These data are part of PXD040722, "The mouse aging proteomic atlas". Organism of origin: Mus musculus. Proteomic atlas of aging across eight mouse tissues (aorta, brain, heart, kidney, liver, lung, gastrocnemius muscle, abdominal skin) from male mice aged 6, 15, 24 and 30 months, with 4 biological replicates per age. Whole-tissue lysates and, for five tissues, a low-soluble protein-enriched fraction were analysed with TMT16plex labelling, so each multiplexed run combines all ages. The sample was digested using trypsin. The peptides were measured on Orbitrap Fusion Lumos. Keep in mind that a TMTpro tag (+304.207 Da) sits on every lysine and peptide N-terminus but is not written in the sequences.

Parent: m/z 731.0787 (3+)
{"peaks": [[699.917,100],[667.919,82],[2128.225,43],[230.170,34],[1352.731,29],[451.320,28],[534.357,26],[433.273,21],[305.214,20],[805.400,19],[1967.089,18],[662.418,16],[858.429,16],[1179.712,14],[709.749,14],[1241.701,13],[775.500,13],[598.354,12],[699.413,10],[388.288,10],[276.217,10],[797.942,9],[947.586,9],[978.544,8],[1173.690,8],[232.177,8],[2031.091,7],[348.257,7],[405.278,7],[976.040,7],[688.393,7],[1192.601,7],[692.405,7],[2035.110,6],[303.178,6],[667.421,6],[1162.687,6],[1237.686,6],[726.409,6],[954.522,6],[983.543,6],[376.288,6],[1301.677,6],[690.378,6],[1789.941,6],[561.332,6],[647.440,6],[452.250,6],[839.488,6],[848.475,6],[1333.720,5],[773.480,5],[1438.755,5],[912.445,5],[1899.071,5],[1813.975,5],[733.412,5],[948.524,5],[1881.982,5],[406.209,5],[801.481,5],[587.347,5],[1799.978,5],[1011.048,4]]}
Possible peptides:
1. QQEDKDIQM[+15.9949]K	0.99
PTMs: oxidation on M9; Precursor error: +0.3 ppm; Explained intensity: 30%; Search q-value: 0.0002; From protein: Disabled homolog 2-interacting protein (Dab2ip, Q3UHC7); Residues: 1091-1100; Species: Mus musculus; Residues the ladder does not order: none
What each peak is: 1352.731 is b6, 451.320 is y1, 534.357 is y2-64, 433.273 is b1, 305.214 is whole tag, 805.400 is b4, 662.418 is y3-64, 709.749 is precursor-64^3, 775.500 is y4-64, 598.354 is y2, 405.278 is a1, 1237.686 is b5, 726.409 is y3, 954.522 is y5, 690.378 is b3, 561.332 is b2, 839.488 is y4, 733.412 is b7^2